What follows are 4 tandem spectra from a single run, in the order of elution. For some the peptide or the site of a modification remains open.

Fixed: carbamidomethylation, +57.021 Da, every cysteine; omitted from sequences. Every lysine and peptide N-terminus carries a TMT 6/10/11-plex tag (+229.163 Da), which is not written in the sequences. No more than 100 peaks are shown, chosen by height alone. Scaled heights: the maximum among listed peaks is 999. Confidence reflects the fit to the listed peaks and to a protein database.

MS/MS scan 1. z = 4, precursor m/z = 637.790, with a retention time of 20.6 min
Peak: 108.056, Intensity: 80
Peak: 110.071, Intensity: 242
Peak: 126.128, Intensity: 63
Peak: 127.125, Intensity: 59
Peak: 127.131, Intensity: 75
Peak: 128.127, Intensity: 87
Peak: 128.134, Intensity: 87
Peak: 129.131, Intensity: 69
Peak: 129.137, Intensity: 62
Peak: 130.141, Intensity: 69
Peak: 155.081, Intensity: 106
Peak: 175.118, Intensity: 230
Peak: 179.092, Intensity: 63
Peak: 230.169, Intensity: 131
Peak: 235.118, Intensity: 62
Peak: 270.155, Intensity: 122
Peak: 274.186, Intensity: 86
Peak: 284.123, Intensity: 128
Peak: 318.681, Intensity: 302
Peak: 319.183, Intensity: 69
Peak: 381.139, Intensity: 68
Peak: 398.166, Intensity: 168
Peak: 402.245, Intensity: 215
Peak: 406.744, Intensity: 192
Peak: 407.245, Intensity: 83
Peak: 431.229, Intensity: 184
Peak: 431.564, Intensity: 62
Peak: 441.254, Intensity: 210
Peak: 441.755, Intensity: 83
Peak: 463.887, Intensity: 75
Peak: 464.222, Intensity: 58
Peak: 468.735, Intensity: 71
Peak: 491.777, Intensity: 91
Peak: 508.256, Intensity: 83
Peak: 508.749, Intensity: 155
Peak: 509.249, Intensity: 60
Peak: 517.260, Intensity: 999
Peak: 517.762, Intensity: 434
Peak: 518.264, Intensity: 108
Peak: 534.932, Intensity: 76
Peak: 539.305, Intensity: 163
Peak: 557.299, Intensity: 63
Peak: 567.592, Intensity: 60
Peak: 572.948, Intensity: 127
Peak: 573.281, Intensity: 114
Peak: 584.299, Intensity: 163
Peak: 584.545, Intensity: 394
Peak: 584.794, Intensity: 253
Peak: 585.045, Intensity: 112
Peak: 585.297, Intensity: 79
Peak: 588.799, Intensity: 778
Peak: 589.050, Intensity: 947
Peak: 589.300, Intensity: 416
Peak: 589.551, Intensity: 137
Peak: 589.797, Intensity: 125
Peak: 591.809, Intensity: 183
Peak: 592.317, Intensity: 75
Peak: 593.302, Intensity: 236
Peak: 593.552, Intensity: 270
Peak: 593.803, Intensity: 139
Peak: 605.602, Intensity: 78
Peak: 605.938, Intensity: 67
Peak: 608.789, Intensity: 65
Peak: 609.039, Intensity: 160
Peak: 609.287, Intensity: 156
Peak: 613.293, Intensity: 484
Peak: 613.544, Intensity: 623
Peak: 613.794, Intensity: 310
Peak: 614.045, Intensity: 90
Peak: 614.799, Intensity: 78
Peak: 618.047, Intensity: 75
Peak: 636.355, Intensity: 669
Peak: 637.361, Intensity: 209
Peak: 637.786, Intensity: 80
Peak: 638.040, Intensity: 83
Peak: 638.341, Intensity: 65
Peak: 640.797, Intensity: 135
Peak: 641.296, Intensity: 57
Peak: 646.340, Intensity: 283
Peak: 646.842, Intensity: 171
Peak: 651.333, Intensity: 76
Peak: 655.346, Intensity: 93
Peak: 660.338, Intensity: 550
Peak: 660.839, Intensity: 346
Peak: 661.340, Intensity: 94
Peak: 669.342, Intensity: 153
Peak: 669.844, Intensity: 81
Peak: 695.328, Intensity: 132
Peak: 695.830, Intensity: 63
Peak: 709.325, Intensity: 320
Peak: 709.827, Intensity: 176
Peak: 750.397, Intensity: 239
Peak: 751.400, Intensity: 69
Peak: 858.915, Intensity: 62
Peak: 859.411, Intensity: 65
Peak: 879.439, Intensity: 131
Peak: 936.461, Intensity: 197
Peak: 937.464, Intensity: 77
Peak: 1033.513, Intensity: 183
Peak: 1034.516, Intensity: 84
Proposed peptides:
#1 PTLRDS[Phospho]TMS[Phospho]HPGENPHQVR (99%)
Elemental formula: C97[13C]4H165N32[15N]O38P2S; Cleavages seen: 10 of 18; Organism: Danio rerio; Observed mass: 2547.131 Da
Ions assigned:
175.12	y1 +R
274.19	y2 +V
402.25	y3 +Q
539.31	y4 +H
270.16	y4²⁺
318.68	y5²⁺ +P
750.40	y6 +N
879.44	y7 +E
936.46	y8 +G
468.74	y8²⁺
1033.51	y9 +P
517.26	y9²⁺
406.74	b5²⁺
508.26	y9-H2O²⁺
508.75	y9-NH3²⁺
441.25	b6-H3PO4²⁺
491.78	b7-H3PO4²⁺
557.30	b8-H3PO4²⁺
640.80	b9-H3PO4²⁺
709.33	b10-H3PO4²⁺
613.29	prec-H3PO4⁴⁺
637.79	prec⁴⁺
284.12	internal PGE
398.17	internal PGEN
110.07	imm H
230.17	whole tag
126.13	reporter ion
127.13	reporter ion
127.13	reporter ion
128.13	reporter ion
128.13	reporter ion
129.13	reporter ion
129.14	reporter ion
130.14	reporter ion
319.18	y5²⁺ M+1
407.25	b5²⁺ M+1
441.76	b6-H3PO4²⁺ M+1
509.25	y9-NH3²⁺ M+1
517.76	y9²⁺ M+1
518.26	y9²⁺ M+2
613.54	prec-H3PO4⁴⁺ M+1
613.79	prec-H3PO4⁴⁺ M+2
614.05	prec-H3PO4⁴⁺ M+3
638.04	prec⁴⁺ M+1
641.30	b9-H3PO4²⁺ M+1
709.83	b10-H3PO4²⁺ M+1
751.40	y6 M+1
937.46	y8 M+1
1034.52	y9 M+1

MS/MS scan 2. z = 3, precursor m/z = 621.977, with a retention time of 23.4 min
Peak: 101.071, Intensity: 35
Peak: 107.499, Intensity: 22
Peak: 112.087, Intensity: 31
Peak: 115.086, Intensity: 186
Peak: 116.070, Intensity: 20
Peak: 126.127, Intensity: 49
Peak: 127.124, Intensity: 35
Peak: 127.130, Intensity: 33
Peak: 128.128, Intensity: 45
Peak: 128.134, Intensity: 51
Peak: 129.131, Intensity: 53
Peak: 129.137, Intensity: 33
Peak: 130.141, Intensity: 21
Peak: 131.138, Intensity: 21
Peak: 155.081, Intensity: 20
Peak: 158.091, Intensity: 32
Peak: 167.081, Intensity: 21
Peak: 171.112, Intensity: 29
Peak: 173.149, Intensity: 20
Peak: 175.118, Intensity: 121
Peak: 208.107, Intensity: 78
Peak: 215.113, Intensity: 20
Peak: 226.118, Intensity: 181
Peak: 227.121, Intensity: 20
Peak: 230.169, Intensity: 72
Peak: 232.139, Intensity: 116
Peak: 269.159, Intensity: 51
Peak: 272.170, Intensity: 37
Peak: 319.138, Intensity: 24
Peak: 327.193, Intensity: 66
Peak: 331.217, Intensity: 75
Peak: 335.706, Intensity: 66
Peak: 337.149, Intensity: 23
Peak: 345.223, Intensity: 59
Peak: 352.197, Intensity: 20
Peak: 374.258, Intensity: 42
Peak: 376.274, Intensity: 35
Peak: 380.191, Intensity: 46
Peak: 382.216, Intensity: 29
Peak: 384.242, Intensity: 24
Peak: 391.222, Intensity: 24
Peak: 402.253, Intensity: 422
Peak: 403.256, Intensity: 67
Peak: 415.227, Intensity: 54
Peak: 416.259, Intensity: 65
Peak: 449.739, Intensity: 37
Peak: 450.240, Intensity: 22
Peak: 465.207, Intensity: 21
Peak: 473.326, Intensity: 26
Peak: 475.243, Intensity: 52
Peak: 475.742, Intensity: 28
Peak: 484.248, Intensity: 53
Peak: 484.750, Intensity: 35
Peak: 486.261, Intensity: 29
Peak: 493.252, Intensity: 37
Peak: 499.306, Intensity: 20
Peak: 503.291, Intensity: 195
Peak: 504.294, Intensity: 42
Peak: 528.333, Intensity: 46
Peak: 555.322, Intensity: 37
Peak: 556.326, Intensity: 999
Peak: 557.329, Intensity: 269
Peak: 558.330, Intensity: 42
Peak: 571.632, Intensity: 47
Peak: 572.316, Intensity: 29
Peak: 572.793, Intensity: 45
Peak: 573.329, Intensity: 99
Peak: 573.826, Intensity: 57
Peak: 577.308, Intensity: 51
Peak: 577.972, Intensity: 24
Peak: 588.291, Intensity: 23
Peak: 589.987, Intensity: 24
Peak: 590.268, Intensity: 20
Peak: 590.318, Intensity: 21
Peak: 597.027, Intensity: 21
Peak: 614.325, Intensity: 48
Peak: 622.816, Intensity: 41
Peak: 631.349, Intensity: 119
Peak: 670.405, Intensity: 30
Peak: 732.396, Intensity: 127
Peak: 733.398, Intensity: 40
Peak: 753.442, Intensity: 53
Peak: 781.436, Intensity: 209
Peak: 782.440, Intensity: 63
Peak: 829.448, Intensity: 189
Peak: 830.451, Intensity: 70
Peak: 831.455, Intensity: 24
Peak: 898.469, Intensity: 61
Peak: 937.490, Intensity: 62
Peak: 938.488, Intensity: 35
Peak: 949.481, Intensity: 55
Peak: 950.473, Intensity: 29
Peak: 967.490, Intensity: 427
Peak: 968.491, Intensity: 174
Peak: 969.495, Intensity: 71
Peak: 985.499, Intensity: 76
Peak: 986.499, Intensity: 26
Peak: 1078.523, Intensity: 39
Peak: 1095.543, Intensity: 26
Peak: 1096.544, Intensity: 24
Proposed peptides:
#1 TAPGPQSS[Phospho]PTQSALGR (99%)
Elemental formula: C72[13C]4H128N22[15N]O29P; Cleavages seen: 13 of 15; Organism: Danio rerio; Observed mass: 1862.909 Da
Ions assigned:
175.12	y1 +R
232.14	y2 +G
345.22	y3 +L
416.26	y4 +A
503.29	y5 +S
631.35	y6 +Q
732.40	y7 +T
829.45	y8 +P
415.23	y8²⁺
331.22	b1 +T
402.25	b2 +A
499.31	b3 +P
556.33	b4 +G
781.44	b6 +PQ
158.09	y1-NH3
215.11	y2-NH3
486.26	y5-NH3
614.33	y6-NH3
898.47	y9-H3PO4
449.74	y9-H3PO4²⁺
985.50	y10-H3PO4
493.25	y10-H3PO4²⁺
384.24	b2-H2O
937.49	b8-H3PO4
374.26	a2
528.33	a4
753.44	a6
155.08	internal PG
171.11	internal LG
226.12	internal PQ
380.19	internal PGPQ
101.07	imm Q
112.09	imm R-NH3
230.17	whole tag
126.13	reporter ion
127.12	reporter ion
127.13	reporter ion
128.13	reporter ion
128.13	reporter ion
129.13	reporter ion
129.14	reporter ion
130.14	reporter ion
131.14	reporter ion
227.12	internal PQ M+1
403.26	b2 M+1
450.24	y9-H3PO4²⁺ M+1
504.29	y5 M+1
557.33	b4 M+1
558.33	b4 M+2
733.40	y7 M+1
782.44	b6 M+1
830.45	y8 M+1
831.46	y8 M+2
938.49	b8-H3PO4 M+1
986.50	y10-H3PO4 M+1

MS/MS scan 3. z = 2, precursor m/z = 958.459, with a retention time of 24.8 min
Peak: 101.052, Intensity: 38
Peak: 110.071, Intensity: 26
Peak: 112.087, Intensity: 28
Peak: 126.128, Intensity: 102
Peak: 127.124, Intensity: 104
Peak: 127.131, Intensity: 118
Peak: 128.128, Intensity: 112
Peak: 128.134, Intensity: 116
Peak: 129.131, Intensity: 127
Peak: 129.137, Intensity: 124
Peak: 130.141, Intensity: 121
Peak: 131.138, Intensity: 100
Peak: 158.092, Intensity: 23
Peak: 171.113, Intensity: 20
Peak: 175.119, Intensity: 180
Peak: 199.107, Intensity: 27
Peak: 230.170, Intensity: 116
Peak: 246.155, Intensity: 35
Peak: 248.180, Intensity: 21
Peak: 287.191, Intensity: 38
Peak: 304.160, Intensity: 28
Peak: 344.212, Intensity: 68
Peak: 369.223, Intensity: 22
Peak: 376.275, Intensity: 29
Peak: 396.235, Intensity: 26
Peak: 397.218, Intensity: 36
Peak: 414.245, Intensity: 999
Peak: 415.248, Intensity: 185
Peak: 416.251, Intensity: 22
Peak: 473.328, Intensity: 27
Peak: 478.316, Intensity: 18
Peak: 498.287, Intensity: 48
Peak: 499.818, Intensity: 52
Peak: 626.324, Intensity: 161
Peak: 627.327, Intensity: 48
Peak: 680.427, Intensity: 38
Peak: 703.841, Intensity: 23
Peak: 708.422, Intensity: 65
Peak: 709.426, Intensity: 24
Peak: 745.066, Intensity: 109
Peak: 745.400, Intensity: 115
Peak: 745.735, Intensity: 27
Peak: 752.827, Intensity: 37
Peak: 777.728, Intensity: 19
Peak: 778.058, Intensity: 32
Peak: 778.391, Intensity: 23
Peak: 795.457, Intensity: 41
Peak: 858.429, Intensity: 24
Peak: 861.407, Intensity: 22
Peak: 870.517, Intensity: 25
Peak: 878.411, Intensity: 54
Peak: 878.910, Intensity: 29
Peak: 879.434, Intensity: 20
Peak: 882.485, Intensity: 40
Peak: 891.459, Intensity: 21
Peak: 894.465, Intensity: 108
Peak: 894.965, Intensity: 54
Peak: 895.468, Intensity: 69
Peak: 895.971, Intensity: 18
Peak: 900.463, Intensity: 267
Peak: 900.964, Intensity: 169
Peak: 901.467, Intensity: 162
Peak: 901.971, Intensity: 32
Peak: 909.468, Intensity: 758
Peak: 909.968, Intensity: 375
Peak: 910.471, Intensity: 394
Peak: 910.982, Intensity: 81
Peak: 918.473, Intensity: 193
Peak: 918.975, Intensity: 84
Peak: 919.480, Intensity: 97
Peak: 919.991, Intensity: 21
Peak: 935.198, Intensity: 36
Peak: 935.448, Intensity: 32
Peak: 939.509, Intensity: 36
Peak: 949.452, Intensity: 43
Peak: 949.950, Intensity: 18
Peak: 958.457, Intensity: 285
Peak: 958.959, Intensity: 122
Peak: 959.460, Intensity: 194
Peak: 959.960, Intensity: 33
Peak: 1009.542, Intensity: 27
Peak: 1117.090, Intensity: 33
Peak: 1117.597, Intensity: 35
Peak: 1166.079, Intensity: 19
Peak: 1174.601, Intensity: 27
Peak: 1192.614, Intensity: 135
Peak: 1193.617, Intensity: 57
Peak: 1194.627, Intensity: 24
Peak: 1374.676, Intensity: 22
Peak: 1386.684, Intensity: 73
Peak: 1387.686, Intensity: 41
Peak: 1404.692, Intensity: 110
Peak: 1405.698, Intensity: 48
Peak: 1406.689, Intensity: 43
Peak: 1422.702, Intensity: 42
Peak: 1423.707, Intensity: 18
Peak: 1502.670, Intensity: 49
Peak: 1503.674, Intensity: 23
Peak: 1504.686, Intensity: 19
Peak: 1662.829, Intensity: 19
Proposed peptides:
#1 GGPGPISSGPSS[Phospho]PDPAAR (98%)
Elemental formula: C75[13C]4H128N22[15N]O30P; Cleavages seen: 11 of 17; Organism: Danio rerio; Observed mass: 1914.903 Da
Ions assigned:
175.12	y1 +R
246.16	y2 +A
414.25	y4 +PA
626.32	y6 +PD
287.19	b1 +G
344.21	b2 +G
498.29	b4 +PG
708.42	b6 +PI
795.46	b7 +S
882.49	b8 +S
939.51	b9 +G
1502.67	b14
158.09	y1-NH3
396.24	y4-H2O
397.22	y4-NH3
879.43	y9-H3PO4
1192.61	b12-H3PO4
1404.69	b14-H3PO4
680.43	a6
909.47	prec-H3PO4²⁺
949.45	prec-H2O²⁺
958.46	prec²⁺
112.09	imm R-NH3
230.17	whole tag
126.13	reporter ion
127.12	reporter ion
127.13	reporter ion
128.13	reporter ion
128.13	reporter ion
129.13	reporter ion
129.14	reporter ion
130.14	reporter ion
131.14	reporter ion
415.25	y4 M+1
416.25	y4 M+2
627.33	y6 M+1
709.43	b6 M+1
909.97	prec-H3PO4²⁺ M+1
910.47	prec-H3PO4²⁺ M+2
949.95	prec-H2O²⁺ M+1
958.96	prec²⁺ M+1
959.46	prec²⁺ M+2
959.96	prec²⁺ M+3
1193.62	b12-H3PO4 M+1
1194.63	b12-H3PO4 M+2
1405.70	b14-H3PO4 M+1
1406.69	b14-H3PO4 M+2
1503.67	b14 M+1
1504.69	b14 M+2

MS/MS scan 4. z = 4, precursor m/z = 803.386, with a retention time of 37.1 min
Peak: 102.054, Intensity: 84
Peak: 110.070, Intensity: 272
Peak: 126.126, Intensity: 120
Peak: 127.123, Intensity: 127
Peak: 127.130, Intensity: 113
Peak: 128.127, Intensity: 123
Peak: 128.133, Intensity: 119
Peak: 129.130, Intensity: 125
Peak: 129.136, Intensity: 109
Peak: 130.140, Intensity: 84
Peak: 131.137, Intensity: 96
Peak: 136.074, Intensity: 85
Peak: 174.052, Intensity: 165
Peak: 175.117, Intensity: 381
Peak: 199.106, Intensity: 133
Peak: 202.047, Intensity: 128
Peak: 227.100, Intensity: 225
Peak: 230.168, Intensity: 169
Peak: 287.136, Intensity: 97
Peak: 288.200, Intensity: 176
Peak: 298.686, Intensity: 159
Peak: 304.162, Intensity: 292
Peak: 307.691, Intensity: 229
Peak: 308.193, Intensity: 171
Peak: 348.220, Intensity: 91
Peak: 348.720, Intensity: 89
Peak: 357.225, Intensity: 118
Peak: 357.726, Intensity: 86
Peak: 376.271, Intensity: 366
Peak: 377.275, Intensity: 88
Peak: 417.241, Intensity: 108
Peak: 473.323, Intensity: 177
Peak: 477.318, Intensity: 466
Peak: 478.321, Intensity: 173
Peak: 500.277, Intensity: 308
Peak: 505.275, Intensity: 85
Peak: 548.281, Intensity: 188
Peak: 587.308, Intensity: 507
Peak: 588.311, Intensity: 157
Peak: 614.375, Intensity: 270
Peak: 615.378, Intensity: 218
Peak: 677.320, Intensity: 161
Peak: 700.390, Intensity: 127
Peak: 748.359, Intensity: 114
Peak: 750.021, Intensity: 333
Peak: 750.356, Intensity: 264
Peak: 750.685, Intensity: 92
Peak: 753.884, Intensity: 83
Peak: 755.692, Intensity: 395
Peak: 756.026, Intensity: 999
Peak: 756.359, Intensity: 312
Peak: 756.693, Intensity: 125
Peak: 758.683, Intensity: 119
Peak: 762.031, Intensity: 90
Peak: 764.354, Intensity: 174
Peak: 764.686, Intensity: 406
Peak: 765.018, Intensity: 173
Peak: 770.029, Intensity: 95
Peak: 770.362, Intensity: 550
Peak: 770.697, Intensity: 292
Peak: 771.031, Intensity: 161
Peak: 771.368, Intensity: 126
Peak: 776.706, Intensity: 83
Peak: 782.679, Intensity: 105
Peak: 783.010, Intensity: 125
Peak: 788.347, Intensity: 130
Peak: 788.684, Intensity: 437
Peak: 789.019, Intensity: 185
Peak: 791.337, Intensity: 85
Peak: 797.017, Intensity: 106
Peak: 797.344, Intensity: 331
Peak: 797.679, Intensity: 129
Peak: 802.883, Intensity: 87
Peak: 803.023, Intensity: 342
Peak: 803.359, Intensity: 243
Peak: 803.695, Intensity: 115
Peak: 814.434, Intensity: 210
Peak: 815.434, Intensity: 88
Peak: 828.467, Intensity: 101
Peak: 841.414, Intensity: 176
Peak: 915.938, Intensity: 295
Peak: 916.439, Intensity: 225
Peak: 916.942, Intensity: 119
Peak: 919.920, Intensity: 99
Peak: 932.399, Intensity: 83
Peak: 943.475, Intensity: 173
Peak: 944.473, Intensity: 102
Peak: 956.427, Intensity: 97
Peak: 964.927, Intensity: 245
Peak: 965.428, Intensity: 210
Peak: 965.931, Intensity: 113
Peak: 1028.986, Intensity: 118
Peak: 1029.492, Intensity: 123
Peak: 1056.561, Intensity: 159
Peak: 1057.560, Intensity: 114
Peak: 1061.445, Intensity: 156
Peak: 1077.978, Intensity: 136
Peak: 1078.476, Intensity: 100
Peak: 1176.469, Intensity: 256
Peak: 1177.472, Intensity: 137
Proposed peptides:
#1 TPEGSAS[Phospho]PVQGQHGATNPELENLSPLDR (50%)
#2 TPEGS[Phospho]ASPVQGQHGATNPELENLSPLDR (40%)
Localization is not certain.
Organism: Danio rerio; Observed mass: 3209.515 Da
Ions assigned for the first candidate:
175.12	y1 +R
500.28	y4 +PLD
587.31	y5 +S
700.39	y6 +L
814.43	y7 +N
943.48	y8 +E
1056.56	y9 +L
964.93	b17²⁺
1077.98	b19²⁺ +PE
841.41	b7-H3PO4
915.94	b17-H3PO4²⁺
1028.99	b19-H3PO4²⁺
102.05	imm E
110.07	imm H
230.17	whole tag
126.13	reporter ion
127.12	reporter ion
127.13	reporter ion
128.13	reporter ion
128.13	reporter ion
129.13	reporter ion
129.14	reporter ion
130.14	reporter ion
131.14	reporter ion
588.31	y5 M+1
815.43	y7 M+1
916.44	b17-H3PO4²⁺ M+1
916.94	b17-H3PO4²⁺ M+2
944.47	y8 M+1
965.43	b17²⁺ M+1
965.93	b17²⁺ M+2
1029.49	b19-H3PO4²⁺ M+1
1057.56	y9 M+1
1078.48	b19²⁺ M+1

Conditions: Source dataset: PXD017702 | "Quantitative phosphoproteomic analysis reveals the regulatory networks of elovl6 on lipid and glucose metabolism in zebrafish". The sample was sourced from Danio rerio. The study asks how loss of the fatty acid elongase elovl6 rewires lipid and glucose metabolism in zebrafish liver. Livers of wild-type and elovl6 knockout fish (three fish pooled per sample, three samples per genotype) were analysed by transcriptomics, TMT proteomics and TMT phosphoproteomics. These runs are high-pH fractions of one TMT-labelled, phosphopeptide-enriched pool holding both genotypes. Conditions of this sample: material: liver; extract: IMAC phosphopeptide enrichment; tmt mix: wild type and elovl6 knockout livers. The peptides come from proteins digested with trypsin. How were the spectra acquired? On Q Exactive Plus, using HCD.